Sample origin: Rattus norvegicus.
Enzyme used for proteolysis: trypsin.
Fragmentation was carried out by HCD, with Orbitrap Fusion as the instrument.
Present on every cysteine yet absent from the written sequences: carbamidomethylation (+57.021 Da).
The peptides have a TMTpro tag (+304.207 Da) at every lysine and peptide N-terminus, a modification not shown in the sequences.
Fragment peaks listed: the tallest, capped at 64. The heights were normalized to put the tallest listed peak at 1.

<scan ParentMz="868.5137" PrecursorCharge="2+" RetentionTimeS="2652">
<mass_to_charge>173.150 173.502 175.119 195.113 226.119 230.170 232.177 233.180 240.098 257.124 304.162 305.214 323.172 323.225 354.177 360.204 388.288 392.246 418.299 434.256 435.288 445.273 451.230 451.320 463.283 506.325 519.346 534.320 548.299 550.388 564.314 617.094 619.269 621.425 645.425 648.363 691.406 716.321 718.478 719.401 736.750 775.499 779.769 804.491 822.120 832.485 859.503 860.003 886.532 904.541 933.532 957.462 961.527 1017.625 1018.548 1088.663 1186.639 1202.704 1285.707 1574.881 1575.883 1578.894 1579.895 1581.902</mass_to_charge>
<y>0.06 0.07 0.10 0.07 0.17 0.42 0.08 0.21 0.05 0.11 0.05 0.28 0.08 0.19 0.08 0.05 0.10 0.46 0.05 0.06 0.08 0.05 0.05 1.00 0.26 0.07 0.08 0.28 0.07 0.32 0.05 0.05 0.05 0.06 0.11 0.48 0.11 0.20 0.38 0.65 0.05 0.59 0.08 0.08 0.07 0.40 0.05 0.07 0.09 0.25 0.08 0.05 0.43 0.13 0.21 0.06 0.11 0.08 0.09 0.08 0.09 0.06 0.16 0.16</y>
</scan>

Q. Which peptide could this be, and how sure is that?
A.
* SAANALEGPAVK	near certain

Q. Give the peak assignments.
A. 226.119 internal GPA; 257.124 internal AAN; 305.214 tag ion; 392.246 b(1); 435.288 a(2); 445.273 b(2)-H2O; 451.320 y(1); 463.283 b(2); 506.325 a(3); 534.320 b(3); 550.388 y(2); 621.425 y(3); 648.363 b(4); 691.406 a(5); 718.478 y(4); 719.401 b(5); 775.499 y(5); 804.491 a(6); 832.485 b(6); 859.503 parent-H2O^2+; 860.003 parent-NH3^2+; 886.532 y(6)-H2O; 904.541 y(6); 933.532 a(7); 961.527 b(7); 1017.625 y(7); 1018.548 b(8); 1088.663 y(8); 1186.639 b(10); 1202.704 y(9); 1285.707 b(11)

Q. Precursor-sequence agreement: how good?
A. theoretical_mz=868.5135; error=+0.2 ppm.

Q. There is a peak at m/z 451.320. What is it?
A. The ion y(1) gives the peak at m/z 451.320; it corresponds to the last residue (K), charge 1+.